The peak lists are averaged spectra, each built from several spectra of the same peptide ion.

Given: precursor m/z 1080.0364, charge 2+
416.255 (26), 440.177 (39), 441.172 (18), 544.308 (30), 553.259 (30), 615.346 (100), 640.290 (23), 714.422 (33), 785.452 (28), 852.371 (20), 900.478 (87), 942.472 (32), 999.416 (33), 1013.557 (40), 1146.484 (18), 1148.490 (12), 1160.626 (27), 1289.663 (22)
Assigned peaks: {"416.255": "y3", "440.177": "b3", "441.172": "b3 13C", "544.308": "y4", "553.259": "b4", "615.346": "y5", "640.290": "b5", "714.422": "y6", "785.452": "y7", "852.371": "b7-18", "900.478": "y8", "999.416": "b8", "1013.557": "y9", "1146.484": "b9", "1160.626": "y10", "1289.663": "y11"}
Proposed sequence: EFYLSTEEFIDAVAQQLR
Conf.: high, 99%
Modifications: none | Chemical formula: C98H147N23O32 | Calculated monoisotopic mass: 2158.0582 Da | Bond coverage: 12 of 17

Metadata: Source organism: Zea mays. Frag. method: CID.